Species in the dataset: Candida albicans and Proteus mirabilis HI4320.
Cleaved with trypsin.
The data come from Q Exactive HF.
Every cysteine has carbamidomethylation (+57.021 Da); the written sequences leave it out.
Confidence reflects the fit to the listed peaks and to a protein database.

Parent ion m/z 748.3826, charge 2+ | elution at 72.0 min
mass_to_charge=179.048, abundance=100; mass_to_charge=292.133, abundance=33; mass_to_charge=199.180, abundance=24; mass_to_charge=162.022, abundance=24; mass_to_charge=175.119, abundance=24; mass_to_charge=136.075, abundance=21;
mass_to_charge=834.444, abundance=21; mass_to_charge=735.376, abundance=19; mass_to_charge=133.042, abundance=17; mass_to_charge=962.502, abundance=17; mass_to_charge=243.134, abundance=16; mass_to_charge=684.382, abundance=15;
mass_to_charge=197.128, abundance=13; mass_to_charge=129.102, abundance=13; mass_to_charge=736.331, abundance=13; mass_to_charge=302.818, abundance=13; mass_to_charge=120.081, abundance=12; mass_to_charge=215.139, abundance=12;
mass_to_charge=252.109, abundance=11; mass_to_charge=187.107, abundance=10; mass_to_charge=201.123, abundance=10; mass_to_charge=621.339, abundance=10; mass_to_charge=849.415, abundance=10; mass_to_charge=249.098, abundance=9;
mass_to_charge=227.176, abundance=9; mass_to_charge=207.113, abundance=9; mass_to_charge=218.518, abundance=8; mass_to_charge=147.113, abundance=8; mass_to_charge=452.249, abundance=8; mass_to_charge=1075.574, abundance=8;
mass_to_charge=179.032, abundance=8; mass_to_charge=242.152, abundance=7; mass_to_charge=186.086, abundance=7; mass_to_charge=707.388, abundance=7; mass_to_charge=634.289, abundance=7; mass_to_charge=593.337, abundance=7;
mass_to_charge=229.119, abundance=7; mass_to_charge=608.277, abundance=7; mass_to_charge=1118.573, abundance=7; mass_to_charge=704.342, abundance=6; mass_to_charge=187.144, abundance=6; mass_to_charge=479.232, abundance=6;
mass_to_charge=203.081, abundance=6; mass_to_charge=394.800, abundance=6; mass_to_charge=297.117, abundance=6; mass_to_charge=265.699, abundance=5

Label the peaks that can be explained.
179.048 → y1
292.133 → y2
227.176 → b2
621.339 → b5
735.376 → b6
834.444 → b7
962.502 → b8
1075.574 → b9
199.180 → a2
593.337 → a5
479.232 → int QHNV
133.042 → C(cam) immonium

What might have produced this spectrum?
IIEQHNVQLELC
Chance of being right: 99%

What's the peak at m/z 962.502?
That peak, m/z 962.502, is b8: the first 8 residues (IIEQHNVQ), charge 1+.

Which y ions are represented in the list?
y1 and y2.

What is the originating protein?
Glycerol-3-phosphate regulon repressor (glpR, B4EZN1, Proteus mirabilis), residues 241 to 252.

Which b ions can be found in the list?
b2, b5, b6, b7, b8 and b9.